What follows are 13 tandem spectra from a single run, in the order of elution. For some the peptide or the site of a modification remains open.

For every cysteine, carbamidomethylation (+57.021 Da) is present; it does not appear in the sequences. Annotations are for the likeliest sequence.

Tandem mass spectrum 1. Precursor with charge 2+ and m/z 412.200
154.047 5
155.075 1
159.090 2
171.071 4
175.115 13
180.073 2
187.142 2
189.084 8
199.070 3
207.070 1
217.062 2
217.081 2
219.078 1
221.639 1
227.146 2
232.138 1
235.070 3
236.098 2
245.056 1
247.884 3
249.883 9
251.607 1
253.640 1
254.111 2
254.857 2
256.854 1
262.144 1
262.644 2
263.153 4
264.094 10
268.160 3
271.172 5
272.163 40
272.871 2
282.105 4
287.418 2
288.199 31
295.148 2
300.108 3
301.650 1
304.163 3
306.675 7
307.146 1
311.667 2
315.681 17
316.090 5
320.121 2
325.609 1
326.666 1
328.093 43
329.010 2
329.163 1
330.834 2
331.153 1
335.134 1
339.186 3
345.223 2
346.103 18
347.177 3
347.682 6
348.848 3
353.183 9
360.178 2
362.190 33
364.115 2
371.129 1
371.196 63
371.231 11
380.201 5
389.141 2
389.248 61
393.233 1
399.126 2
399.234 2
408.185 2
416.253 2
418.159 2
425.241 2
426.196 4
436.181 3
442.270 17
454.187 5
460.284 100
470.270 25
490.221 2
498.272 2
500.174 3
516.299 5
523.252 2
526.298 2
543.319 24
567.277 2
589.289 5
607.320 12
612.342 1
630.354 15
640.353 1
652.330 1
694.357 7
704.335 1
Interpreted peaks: 175.115 = y1 +R, 288.199 = y2 +L, 389.248 = y3 +T, 460.284 = y4 +A, 607.320 = y5 +M[+15.9949], 304.163 = y5++, 694.357 = y6 +S, 347.682 = y6++, 217.081 = b2 +ES, 364.115 = b3 +M[+15.9949], 271.172 = y2-NH3, 371.231 = y3-H2O, 442.270 = y4-H2O, 221.639 = y4-H2O++, 543.319 = y5-CH4SO, 272.163 = y5-CH4SO++, 630.354 = y6-CH4SO, 315.681 = y6-CH4SO++, 199.070 = b2-H2O, 346.103 = b3-H2O, 189.084 = a2, 380.201 = prec-CH4SO++
Best candidate: ESM[+15.9949]ATLR
How sure: 75%
Not ruled out: none
Observed mass: 822.385 Da

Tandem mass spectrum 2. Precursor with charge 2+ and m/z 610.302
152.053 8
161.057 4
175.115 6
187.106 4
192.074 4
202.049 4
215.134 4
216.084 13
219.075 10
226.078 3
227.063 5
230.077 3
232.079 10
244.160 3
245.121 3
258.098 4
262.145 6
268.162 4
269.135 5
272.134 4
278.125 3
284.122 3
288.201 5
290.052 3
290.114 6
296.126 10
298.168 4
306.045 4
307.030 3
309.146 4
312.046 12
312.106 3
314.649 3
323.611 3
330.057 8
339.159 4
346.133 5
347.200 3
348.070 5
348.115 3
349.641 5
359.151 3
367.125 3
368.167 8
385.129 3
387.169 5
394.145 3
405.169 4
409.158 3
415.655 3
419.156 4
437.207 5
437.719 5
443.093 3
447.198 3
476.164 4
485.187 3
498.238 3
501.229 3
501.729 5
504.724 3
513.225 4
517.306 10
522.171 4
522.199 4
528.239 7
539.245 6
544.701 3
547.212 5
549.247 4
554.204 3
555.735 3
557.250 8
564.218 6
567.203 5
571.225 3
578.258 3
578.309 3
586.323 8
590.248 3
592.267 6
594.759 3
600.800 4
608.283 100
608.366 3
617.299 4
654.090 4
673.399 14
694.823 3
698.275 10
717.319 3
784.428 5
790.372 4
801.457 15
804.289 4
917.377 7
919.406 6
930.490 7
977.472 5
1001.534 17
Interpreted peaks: 175.115 = y1 +R, 347.200 = y3 +TA, 517.306 = y5 +GL, 673.399 = y7 +GV, 801.457 = y8 +Q, 930.490 = y9 +E, 1001.534 = y10 +A, 219.075 = b2 +AM[+15.9949], 290.114 = b3 +A, 419.156 = b4 +E, 547.212 = b5 +Q, 784.428 = y8-NH3
Best candidate: AM[+15.9949]AEQGVGLTAR
How sure: 90%
Not ruled out: none
Modified residues: oxidation on M2
Chemical formula: C49H86N16O18S
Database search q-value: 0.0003
Observed mass: 1218.589 Da
Order not shown by the fragments: A1-M2, G6-V7, G8-L9, T10-A11

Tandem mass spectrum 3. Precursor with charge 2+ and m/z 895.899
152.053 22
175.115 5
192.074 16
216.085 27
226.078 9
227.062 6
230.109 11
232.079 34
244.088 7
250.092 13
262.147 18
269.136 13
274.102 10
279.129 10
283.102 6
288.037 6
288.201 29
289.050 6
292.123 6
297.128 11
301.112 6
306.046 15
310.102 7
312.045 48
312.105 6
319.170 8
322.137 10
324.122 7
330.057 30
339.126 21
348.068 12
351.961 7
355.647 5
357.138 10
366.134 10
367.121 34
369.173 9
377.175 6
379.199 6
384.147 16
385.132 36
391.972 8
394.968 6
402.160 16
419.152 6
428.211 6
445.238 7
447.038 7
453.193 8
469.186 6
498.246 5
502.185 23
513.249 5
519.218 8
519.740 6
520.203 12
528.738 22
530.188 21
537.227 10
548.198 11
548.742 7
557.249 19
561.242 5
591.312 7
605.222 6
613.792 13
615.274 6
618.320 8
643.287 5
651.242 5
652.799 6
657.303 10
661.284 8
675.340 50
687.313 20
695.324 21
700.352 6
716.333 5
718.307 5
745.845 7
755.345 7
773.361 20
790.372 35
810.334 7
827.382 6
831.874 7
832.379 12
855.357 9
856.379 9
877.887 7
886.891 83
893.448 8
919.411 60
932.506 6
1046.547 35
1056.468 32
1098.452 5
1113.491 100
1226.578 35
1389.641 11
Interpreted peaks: 288.201 = y2 +IR, 618.320 = y5 +SNE, 675.340 = y6 +G, 790.372 = y7 +D, 919.411 = y8 +E, 1056.468 = y9 +H, 528.738 = y9++, 1113.491 = y10 +G, 557.249 = y10++, 1226.578 = y11 +L, 613.792 = y11++, 1389.641 = y12 +Y, 695.324 = y12++, 745.845 = y13++ +T, 831.874 = y15++ +DG, 244.088 = b2 +QD, 301.112 = b3 +G, 402.160 = b4 +T, 519.740 = y9-H2O++, 548.742 = y10-NH3++, 226.078 = b2-H2O, 227.062 = b2-NH3, 283.102 = b3-H2O, 384.147 = b4-H2O, 385.132 = b4-NH3, 548.198 = b5-NH3, 661.284 = b6-NH3, 718.307 = b7-NH3, 855.357 = b8-NH3, 1098.452 = b10-H2O, 886.891 = prec-H2O++, 274.102 = internal DGT, 322.137 = internal GTY, 832.379 = y15++ isotope
Best candidate: QDGTYLGHEDGSNEIR
How sure: 99%
Not ruled out: none
Modified residues: none
Chemical formula: C73H111N23O30
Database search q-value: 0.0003
Observed mass: 1789.783 Da
Order not shown by the fragments: S12-E14, I15-R16

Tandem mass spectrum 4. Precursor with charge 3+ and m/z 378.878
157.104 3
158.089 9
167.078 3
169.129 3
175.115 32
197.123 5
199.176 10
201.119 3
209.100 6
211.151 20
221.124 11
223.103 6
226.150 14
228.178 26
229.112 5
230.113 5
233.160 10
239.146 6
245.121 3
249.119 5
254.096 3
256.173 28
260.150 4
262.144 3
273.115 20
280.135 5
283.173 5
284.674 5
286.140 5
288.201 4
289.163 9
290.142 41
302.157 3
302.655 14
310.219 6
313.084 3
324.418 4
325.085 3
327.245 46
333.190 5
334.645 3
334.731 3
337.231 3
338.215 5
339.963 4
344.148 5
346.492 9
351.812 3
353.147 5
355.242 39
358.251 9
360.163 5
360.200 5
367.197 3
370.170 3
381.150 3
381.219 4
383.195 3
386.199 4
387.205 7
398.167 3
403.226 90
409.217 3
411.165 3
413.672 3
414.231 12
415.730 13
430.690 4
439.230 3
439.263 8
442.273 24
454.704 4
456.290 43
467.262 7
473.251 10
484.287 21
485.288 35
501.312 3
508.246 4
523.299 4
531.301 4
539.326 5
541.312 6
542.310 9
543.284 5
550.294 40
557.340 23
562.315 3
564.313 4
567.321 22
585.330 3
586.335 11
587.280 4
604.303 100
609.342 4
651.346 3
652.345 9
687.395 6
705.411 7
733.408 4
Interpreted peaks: 175.115 = y1 +R, 290.142 = y2 +D, 403.226 = y3 +I, 550.294 = y4 +F, 651.346 = y5 +T, 256.173 = b2 +RV, 355.242 = b3 +V, 484.287 = b4 +E, 585.330 = b5 +T, 158.089 = y1-NH3, 273.115 = y2-NH3, 386.199 = y3-NH3, 239.146 = b2-NH3, 337.231 = b3-H2O, 338.215 = b3-NH3, 467.262 = b4-NH3, 567.321 = b5-H2O, 414.231 = b7-H2O++, 228.178 = a2, 327.245 = a3, 456.290 = a4, 557.340 = a5
Best candidate: RVVETFIDR
How sure: 99%
Not ruled out: none
Modified residues: none
Chemical formula: C50H83N15O15
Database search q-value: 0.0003
Observed mass: 1133.612 Da
Order not shown by the fragments: R1-V2

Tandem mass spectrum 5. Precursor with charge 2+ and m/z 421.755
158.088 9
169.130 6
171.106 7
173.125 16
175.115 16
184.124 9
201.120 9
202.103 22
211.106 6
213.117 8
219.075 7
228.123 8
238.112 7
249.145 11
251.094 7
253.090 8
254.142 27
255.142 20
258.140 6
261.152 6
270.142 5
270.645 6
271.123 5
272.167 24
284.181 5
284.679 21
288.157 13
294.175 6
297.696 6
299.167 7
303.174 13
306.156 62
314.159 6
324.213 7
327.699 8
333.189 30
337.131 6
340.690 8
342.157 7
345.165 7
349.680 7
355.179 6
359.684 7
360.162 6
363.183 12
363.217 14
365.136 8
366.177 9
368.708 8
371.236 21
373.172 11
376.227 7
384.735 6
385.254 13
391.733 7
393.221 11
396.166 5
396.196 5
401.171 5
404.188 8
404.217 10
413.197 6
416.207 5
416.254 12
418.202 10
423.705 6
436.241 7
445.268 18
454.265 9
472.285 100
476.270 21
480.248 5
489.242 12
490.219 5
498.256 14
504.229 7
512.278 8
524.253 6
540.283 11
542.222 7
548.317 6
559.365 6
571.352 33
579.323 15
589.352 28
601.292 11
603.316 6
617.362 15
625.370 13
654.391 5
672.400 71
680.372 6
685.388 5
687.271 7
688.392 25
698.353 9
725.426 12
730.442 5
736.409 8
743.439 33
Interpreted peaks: 175.115 = y1 +R, 272.167 = y2 +P, 385.254 = y3 +L, 472.285 = y4 +S, 672.400 = y6 +TV, 743.439 = y7 +A, 255.142 = y2-NH3, 654.391 = y6-H2O, 327.699 = y6-H2O++, 725.426 = y7-H2O, 363.217 = y7-H2O++
Best candidate: VATVSLPR
How sure: 90%
Not ruled out: none
Modified residues: none
Chemical formula: C37H67N11O11
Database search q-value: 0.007
Observed mass: 841.495 Da
Order not shown by the fragments: T3-V4

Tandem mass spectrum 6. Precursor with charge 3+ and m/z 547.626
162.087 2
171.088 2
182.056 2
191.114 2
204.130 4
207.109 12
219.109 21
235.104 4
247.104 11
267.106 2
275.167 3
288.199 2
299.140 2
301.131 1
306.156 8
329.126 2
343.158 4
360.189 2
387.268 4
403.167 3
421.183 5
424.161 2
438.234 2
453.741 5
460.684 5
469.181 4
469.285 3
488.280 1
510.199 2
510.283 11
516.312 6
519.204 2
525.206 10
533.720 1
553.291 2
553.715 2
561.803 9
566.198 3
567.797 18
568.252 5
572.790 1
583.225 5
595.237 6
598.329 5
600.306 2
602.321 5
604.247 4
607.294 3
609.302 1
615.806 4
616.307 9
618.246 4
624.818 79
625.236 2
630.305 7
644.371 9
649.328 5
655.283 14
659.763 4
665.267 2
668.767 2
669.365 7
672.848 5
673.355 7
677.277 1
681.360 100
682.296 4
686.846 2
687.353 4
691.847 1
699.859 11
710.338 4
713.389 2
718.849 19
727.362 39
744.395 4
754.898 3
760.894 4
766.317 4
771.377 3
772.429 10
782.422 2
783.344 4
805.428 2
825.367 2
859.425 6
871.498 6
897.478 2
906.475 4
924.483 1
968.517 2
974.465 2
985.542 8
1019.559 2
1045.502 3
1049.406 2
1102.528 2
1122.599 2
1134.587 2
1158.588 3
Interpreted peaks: 288.199 = y2 +LR, 488.280 = y4 +EA, 602.321 = y5 +N, 673.355 = y6 +A, 744.395 = y7 +A, 859.425 = y8 +D, 469.285 = b4, 598.329 = b5 +E, 669.365 = b6 +A, 897.478 = b8 +LD, 968.517 = b9 +A, 727.362 = y7-NH3
Best candidate: RLAQEALDAANEALR
How sure: 90%
Not ruled out: none
Modified residues: none
Chemical formula: C68H117N23O24
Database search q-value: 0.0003
Observed mass: 1639.856 Da
Order not shown by the fragments: R1-Q4, E12-A13, L14-R15

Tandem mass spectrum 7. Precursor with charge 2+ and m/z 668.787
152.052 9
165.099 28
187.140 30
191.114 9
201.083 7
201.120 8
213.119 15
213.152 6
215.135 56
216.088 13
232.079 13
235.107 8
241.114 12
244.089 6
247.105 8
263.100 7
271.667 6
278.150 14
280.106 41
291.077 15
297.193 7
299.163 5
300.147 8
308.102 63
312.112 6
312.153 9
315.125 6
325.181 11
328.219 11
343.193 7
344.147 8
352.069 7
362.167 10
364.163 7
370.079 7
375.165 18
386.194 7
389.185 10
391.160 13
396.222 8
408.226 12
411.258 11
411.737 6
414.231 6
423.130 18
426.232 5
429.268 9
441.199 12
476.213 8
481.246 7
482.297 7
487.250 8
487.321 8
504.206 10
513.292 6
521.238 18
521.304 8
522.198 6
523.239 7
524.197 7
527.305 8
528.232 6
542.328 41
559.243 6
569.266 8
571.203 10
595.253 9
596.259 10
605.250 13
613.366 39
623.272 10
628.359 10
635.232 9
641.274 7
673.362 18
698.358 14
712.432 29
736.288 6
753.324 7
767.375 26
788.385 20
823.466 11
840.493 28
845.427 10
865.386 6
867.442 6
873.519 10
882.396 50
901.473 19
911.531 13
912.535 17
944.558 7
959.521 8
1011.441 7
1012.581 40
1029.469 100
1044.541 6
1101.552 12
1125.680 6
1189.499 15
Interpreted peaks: no assignments
Best candidate: not identified
Observed mass: 1335.559 Da

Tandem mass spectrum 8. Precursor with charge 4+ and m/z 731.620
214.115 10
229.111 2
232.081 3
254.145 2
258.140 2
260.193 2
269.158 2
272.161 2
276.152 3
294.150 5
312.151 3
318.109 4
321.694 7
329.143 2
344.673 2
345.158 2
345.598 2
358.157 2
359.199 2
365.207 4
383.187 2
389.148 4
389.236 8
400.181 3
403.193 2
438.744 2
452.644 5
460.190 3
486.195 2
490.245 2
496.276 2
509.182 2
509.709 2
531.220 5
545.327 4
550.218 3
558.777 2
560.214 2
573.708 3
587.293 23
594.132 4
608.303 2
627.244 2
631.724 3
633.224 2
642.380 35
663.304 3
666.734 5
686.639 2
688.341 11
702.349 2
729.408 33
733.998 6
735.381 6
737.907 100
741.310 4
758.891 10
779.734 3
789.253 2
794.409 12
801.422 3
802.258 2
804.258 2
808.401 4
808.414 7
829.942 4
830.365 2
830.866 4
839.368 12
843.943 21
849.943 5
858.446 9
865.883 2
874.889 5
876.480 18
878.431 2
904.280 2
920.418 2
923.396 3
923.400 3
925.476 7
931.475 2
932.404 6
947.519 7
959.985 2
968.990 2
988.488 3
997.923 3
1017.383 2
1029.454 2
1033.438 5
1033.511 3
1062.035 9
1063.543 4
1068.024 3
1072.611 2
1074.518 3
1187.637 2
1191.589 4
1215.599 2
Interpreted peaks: 359.199 = y3 +SPR, 490.245 = y4 +M, 587.293 = y5 +P, 294.150 = y5++, 688.341 = y6 +T, 344.673 = y6++, 801.422 = y7 +L, 858.446 = y8 +G, 1074.518 = y10 +SE, 758.891 = b13++, 794.409 = b14++ +A, 843.943 = b15++ +V, 925.476 = b16++ +Y, 968.990 = b17++ +S, 1033.511 = b18++ +E, 1062.035 = b19++ +G, 779.734 = b21+++ +LT, 959.985 = b17-H2O++, 272.161 = internal GLT
Best candidate: RVVETFIDRDLGDAVYSEGLTPMSPR
How sure: 90%
Not ruled out: none
Modified residues: none
Chemical formula: C127H203N35O42S
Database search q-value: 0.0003
Observed mass: 2922.451 Da
Order not shown by the fragments: R1-D13, S24-R26

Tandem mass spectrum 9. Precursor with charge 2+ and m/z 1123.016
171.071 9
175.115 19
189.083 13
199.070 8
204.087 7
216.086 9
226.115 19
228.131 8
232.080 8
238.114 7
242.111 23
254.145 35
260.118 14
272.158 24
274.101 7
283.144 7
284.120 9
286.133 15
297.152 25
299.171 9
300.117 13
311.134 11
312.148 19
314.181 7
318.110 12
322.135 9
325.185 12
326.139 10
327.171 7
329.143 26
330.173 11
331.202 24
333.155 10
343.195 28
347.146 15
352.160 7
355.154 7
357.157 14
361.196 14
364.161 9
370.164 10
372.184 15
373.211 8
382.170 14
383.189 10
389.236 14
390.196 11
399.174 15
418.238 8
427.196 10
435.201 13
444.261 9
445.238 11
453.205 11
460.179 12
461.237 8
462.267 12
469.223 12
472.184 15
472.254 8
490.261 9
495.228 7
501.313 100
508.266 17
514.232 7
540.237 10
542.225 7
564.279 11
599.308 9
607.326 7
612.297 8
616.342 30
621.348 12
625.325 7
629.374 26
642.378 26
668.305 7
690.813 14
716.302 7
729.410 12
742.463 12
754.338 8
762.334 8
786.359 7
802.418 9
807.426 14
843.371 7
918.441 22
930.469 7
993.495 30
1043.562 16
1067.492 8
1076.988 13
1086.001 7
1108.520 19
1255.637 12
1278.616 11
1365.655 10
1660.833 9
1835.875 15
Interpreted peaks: no assignments
Best candidate: no reliable match
Observed mass: 2244.017 Da

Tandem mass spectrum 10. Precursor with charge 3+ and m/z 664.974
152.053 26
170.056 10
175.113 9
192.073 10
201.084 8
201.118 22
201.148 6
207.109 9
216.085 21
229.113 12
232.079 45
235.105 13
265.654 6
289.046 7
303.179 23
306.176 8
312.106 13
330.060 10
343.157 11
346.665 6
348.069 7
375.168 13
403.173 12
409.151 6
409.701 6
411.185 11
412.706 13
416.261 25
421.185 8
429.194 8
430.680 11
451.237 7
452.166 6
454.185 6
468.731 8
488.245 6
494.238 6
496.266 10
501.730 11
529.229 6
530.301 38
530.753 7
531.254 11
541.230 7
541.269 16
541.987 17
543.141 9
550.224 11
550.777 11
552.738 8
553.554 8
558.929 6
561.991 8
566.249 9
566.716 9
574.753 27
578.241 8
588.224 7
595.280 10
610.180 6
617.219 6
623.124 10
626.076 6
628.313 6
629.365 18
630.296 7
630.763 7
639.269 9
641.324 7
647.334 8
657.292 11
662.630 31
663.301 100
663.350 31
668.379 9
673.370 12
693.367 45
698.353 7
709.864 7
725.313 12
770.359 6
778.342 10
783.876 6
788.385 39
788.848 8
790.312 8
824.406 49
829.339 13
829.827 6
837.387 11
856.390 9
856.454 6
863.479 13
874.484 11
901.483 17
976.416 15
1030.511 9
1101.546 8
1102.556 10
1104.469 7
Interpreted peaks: no assignments
Best candidate: no confident match
Observed mass: 1991.900 Da

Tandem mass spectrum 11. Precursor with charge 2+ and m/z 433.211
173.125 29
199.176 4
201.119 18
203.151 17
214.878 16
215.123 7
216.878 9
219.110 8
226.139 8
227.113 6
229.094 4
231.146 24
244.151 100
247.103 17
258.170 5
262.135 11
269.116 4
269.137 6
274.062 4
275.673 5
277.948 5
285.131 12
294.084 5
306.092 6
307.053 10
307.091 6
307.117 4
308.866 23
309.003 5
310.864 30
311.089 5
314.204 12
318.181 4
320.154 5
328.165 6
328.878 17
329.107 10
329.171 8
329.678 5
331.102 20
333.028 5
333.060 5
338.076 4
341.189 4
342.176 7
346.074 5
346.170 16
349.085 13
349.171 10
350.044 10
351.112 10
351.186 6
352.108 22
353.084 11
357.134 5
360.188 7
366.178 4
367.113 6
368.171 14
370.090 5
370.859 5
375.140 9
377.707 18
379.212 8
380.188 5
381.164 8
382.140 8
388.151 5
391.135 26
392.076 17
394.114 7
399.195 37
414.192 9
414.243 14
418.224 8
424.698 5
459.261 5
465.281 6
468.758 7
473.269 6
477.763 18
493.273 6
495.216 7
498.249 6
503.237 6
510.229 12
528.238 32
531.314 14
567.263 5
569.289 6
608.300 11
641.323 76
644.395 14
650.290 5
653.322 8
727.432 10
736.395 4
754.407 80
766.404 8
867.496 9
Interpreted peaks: no assignments
Best candidate: unassigned
Observed mass: 864.407 Da

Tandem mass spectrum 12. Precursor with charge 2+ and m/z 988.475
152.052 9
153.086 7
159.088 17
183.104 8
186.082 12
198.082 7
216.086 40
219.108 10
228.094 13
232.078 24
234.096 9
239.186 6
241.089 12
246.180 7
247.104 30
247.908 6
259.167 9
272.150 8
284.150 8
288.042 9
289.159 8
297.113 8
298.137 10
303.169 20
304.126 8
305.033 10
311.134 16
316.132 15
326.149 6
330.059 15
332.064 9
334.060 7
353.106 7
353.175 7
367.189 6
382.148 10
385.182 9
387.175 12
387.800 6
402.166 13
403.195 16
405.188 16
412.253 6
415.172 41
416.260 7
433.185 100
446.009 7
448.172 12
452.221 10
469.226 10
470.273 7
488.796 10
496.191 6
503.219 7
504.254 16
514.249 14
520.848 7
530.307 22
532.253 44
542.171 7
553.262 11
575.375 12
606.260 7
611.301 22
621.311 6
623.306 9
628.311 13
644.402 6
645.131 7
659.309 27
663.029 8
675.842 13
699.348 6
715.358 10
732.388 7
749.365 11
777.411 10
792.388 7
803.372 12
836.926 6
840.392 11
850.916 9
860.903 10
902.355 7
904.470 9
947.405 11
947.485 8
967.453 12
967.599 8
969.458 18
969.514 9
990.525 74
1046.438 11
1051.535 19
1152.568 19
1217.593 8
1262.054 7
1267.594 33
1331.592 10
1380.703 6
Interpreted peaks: no assignments
Best candidate: unknown
Observed mass: 1974.935 Da

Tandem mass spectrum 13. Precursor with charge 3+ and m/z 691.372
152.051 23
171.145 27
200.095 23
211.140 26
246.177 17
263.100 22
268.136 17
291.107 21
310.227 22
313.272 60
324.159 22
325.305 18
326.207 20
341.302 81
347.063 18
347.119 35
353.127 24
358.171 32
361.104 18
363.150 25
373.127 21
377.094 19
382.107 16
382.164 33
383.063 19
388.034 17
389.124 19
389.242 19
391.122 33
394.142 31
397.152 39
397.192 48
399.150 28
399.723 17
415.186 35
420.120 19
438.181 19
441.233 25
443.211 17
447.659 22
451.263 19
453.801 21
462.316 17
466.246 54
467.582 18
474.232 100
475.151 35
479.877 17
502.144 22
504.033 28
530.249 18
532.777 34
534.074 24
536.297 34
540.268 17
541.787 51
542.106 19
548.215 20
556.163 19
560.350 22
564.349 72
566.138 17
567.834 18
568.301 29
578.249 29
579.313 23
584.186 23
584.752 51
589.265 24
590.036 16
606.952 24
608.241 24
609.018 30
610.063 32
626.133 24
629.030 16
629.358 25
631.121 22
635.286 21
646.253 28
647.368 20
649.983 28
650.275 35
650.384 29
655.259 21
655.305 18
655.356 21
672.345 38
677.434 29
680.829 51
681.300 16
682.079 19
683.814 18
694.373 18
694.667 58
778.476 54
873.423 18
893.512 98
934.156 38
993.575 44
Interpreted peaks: no assignments
Best candidate: unassigned
Observed mass: 2071.094 Da

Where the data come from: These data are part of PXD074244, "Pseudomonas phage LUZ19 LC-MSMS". The origin of the sample is Pseudomonas phage LUZ19. Protease: trypsin. Mass spectrometer used: impact II.